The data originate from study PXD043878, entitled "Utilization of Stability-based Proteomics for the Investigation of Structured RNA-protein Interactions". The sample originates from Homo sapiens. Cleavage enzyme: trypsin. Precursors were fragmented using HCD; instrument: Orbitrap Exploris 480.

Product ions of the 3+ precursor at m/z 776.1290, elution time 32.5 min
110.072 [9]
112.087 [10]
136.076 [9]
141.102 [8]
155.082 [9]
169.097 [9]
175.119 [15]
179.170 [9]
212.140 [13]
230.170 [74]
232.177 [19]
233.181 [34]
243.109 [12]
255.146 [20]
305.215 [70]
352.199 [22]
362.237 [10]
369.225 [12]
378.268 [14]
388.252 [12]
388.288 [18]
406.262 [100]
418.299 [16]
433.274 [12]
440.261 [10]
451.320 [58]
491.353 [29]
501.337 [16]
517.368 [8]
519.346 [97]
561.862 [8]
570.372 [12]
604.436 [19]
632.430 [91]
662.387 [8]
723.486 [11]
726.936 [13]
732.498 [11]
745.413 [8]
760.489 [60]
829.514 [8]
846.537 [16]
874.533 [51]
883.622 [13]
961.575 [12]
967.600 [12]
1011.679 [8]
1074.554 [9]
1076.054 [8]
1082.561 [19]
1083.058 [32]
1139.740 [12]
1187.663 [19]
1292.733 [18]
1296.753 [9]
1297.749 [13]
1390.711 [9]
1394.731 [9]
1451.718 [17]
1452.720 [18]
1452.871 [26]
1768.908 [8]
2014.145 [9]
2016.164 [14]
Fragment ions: y1 +K[TMTpro] at 451.320 | y2 +K[TMTpro] at 883.622 | y3 +Q at 1011.679 | y4 +Q at 1139.740 | y4²⁺ at 570.372 | y7 +PTD at 1452.871 | y7²⁺ at 726.936 | b1 +[TMTpro]-T at 406.262 | b2 +I at 519.346 | b3 +I at 632.430 | b4 +Q at 760.489 | b5 +N at 874.533 | b8 +PTD at 1187.663 | y4-NH3²⁺ at 561.862 | b2-H2O at 501.337 | a1 at 378.268 | a2 at 491.353 | a3 at 604.436 | a4 at 732.498 | a5 at 846.537 | internal-QN at 243.109 | cleaved tag at 305.215
Candidates:
  [TMTpro]-TIIQNPTDQQK[TMTpro]K[TMTpro]	0.99
Formula: C84[13C]21H179N21[15N]6O30 | Monoisotopic mass: 2325.3838 Da | Error: -8.0 ppm | Explained intensity: 56% | Backbone bonds with an ion: 9 of 11 | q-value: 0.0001 | From protein: Proliferation-associated protein 2G4 (PA2G4, Q9UQ80) | Position in protein: 200-211 | Protein's organism: Homo sapiens | Order taken from the database: P6-D8